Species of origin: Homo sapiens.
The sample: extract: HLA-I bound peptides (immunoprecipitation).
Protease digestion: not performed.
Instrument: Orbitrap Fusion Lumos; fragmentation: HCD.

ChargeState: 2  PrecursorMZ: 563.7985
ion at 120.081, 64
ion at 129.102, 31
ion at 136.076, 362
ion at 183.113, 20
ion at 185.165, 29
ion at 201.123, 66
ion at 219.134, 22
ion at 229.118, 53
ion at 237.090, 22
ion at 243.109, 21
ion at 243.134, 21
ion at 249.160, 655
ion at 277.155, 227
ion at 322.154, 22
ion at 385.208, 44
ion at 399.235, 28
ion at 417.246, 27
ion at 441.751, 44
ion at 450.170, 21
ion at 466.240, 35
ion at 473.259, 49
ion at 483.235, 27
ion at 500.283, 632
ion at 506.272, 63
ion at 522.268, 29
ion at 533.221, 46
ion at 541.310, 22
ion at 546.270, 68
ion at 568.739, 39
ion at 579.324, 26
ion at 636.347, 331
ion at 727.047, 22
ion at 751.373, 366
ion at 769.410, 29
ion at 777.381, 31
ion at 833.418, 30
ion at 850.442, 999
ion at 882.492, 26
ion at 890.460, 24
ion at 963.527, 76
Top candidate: YIVDGLRQY
Estimated confidence: 99%
Lower-ranked matches: none close
PTMs: none
Formula: C52H79N13O15
Calculated monoisotopic mass: 1125.5819 Da
Precursor error: +0.5 ppm
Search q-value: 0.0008
From protein: Acetyl-CoA carboxylase 2 (ACACB, O00763)
Protein's organism: Homo sapiens
Stretches of unproven order: R7-Q8
Ions assigned: y7 = 850.442, a2 = 249.160, y6 = 751.373, Y immonium = 136.076, y5 = 636.347, b2 = 277.155, y8 = 963.527, b8^2 = 473.259, internal IVDG = 385.208, y3 = 466.240, y7-NH3 = 833.418, y4 = 579.324